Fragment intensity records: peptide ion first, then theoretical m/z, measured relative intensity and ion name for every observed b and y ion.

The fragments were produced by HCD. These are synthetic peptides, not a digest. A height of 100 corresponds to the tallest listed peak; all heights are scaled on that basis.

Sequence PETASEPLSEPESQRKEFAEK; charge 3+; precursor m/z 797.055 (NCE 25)
147.113/5 (y1);227.103/100 (b2)
276.155/2 (y2);328.150/39 (b3)
347.193/3 (y3);399.187/29 (b4)
486.219/13 (b5);494.261/5 (y4)
561.799/3 (y9²⁺);615.262/36 (b6)
674.846/21 (y11²⁺);712.315/3 (b7)
739.368/4 (y12²⁺);782.884/11 (y13²⁺)
839.426/4 (y14²⁺);887.952/99 (y15²⁺)
952.473/14 (y16²⁺);995.989/36 (y17²⁺)
1031.508/21 (y18²⁺);1041.474/4 (b10)
1082.032/50 (y19²⁺);1348.686/5 (y11)

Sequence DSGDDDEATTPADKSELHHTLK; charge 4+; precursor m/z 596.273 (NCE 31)
147.113/7 (y1);203.066/25 (b2)
260.088/3 (b3);260.197/3 (y2)
361.245/4 (y3);374.727/3 (y6²⁺)
375.115/5 (b4);459.249/28 (y12³⁺)
482.764/1 (y8²⁺);490.142/2 (b5)
492.932/5 (y13³⁺);498.303/6 (y4)
526.614/2 (y14³⁺);546.812/3 (y9²⁺)
550.293/4 (y15³⁺);593.307/1 (y16³⁺)
604.325/5 (y10²⁺);605.169/2 (b6)
631.650/3 (y17³⁺);635.362/4 (y5)
639.844/7 (y11²⁺);669.992/3 (y18³⁺)
688.370/100 (y12²⁺);708.334/4 (y19³⁺)
727.342/9 (y20³⁺);734.211/5 (b7)
738.894/26 (y13²⁺);748.446/2 (y6)
789.418/30 (y14²⁺);805.248/2 (b8)
824.936/29 (y15²⁺);889.458/9 (y16²⁺)
946.971/6 (y17²⁺);964.521/5 (y8)
1004.485/3 (y18²⁺);1375.733/1 (y12)

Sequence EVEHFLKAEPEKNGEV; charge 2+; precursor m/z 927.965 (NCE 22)
495.220/12 (b4);546.288/9 (y5)
642.288/20 (b5);719.372/25 (b12²⁺)
749.388/24 (y13²⁺);755.372/21 (b6)
772.384/60 (y7);776.394/28 (b13²⁺)
804.904/19 (b14²⁺);813.910/15 (y14²⁺)
869.426/100 (b15²⁺);883.467/14 (b7)
901.426/19 (y8);954.504/9 (b8)
972.463/15 (y9);1083.547/55 (b9)
1100.558/12 (y10);1213.642/14 (y11)
1360.711/8 (y12);1437.737/8 (b12)